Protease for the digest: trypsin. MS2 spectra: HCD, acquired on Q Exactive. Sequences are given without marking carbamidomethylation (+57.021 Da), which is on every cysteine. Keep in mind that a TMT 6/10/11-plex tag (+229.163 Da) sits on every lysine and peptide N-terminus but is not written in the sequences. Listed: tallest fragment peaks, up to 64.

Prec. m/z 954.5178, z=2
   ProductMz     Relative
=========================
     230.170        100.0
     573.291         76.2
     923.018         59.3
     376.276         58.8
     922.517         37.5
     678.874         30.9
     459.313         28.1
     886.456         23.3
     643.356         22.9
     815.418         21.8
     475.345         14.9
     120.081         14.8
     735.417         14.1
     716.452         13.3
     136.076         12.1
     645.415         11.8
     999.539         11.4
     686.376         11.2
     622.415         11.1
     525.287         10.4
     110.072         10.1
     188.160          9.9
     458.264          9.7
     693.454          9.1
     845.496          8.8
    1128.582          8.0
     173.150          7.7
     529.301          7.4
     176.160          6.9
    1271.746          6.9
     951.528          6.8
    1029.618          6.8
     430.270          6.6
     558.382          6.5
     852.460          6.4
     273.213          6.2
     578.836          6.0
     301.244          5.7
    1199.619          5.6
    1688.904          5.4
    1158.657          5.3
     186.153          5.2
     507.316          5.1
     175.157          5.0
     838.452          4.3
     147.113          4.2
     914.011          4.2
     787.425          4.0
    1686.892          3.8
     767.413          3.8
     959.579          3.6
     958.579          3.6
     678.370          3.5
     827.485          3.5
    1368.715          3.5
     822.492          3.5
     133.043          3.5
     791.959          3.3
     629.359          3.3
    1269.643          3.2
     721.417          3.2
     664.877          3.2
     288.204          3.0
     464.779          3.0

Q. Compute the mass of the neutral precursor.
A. 1907.021 Da, calculated as (m/z − 1.00728) × 2.

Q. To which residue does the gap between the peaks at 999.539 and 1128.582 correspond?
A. That is a gap of 129.043, so it matches glutamate (E) (residue mass 129.043).

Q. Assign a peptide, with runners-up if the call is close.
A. PMDIEAIEASVM[Oxidation]K (confidence 95%); PMDIEAIEASM[Oxidation]VK (confidence 5%)

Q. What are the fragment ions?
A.
  230.170 tag ion
  376.276 y1
  430.270 a2
  458.264 b2
  459.313 y2-64
  558.382 y3-64
  573.291 b3
  645.415 y4-64
  686.376 b4
  716.452 y5-64
  787.425 a5
  815.418 b5
  845.496 y6-64
  886.456 b6
  922.517 p-64^2
  923.018 p-64^2 13C
  958.579 y7-64
  959.579 y7-64 13C
  999.539 b7
  1029.618 y8-64
  1128.582 b8
  1158.657 y9-64
  1199.619 b9
  1271.746 y10-64